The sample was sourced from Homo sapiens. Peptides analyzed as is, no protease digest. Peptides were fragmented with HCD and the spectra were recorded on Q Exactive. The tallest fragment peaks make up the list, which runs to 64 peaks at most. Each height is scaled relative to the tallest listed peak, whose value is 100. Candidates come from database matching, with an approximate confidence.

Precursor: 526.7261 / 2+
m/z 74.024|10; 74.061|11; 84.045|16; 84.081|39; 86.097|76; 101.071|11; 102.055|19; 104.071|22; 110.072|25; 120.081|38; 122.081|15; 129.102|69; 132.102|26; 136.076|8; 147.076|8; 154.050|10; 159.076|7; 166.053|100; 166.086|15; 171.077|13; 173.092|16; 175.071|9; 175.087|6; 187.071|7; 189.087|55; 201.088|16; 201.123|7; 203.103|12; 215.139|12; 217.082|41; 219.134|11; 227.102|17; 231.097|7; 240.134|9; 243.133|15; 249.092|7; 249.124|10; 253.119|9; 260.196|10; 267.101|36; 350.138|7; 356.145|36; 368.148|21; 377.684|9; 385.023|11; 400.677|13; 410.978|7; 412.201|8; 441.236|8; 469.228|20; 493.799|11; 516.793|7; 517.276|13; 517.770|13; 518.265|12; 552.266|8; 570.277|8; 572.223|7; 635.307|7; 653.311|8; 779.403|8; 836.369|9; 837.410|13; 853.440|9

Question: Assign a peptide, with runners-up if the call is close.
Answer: SEPEEITTM[+15.9949]
Certainty: near certain, 99%
Other possibilities: -

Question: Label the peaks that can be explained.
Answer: 74.06 -> immonium T, 84.05 -> immonium E-H2O, 86.10 -> immonium L/I, 102.06 -> immonium E, 166.05 -> y1, 189.09 -> a2, 203.10 -> y2-CH4SO, 217.08 -> b2, 249.09 -> y2-H2O, 267.10 -> y2, 350.14 -> y3-H2O, 356.15 -> EPE internal, 368.15 -> y3, 469.23 -> PEEI internal, 570.28 -> PEEIT internal, 572.22 -> b5, 836.37 -> y7